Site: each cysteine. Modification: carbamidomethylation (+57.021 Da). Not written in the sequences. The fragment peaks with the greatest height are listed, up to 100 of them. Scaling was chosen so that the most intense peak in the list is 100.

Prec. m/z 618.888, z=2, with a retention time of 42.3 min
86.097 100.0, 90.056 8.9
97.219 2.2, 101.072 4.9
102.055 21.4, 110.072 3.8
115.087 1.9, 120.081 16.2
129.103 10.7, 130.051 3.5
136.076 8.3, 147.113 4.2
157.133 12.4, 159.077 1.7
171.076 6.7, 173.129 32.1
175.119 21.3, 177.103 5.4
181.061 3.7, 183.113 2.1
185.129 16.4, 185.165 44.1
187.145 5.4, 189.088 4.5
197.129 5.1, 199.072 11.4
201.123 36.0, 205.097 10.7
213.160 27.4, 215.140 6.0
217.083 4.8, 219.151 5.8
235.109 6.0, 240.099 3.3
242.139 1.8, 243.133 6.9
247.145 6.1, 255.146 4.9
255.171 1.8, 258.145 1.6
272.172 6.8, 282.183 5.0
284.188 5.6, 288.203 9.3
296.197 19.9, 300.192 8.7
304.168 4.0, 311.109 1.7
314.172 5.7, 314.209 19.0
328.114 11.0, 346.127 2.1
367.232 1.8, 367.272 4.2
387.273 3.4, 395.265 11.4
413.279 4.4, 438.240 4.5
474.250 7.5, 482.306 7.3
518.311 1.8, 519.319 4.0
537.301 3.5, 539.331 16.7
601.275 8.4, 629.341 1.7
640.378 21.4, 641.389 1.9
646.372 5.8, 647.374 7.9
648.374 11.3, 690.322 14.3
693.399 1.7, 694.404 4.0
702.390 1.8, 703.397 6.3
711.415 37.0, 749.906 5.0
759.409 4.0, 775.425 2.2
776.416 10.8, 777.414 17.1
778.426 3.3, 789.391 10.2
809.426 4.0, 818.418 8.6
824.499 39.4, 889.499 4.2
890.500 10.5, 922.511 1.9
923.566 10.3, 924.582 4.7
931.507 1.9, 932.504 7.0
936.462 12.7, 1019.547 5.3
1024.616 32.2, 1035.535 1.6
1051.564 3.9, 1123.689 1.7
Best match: IVTVIATGPLPR (0.99)
PTMs: none
Bond coverage: 10 of 11
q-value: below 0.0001
Protein match: Lipoprotein (MXAN_2270, Q1DA32)
Location: 89-100
Protein's organism: Myxococcus xanthus
Matched peaks:
- immonium L/I, 86.10
- internal IA-CO, 157.13
- internal TG, 159.08
- internal VT-CO, 173.13
- y1, 175.12
- internal VT-H2O, 183.11
- internal IA, 185.13
- a2, 185.17
- internal VT, 201.12
- b2, 213.16
- y2-NH3, 255.15
- y2, 272.17
- internal VTV-H2O, 282.18
- b3-H2O, 296.20
- internal VTV, 300.19
- b3, 314.21
- b4-H2O, 395.27
- b4, 413.28
- y4, 482.31
- y5, 539.33
- y6, 640.38
- y7-H2O, 693.40
- y7, 711.42
- y8, 824.50
- y9, 923.57
- y10, 1024.62
- y11, 1123.69
Probably co-isolated: ESELEQMVLR/2 at m/z 617.31, with b2 217.08, y2 288.20, b3 346.13, y3 387.27, y4 518.31, y5 646.37

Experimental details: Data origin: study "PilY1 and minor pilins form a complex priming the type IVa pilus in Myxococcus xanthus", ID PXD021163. Organism: Myxococcus xanthus DK 1622. Conditions of this sample: strain: DK1622 derivative. Proteolysis: trypsin. MS instrument: Q Exactive.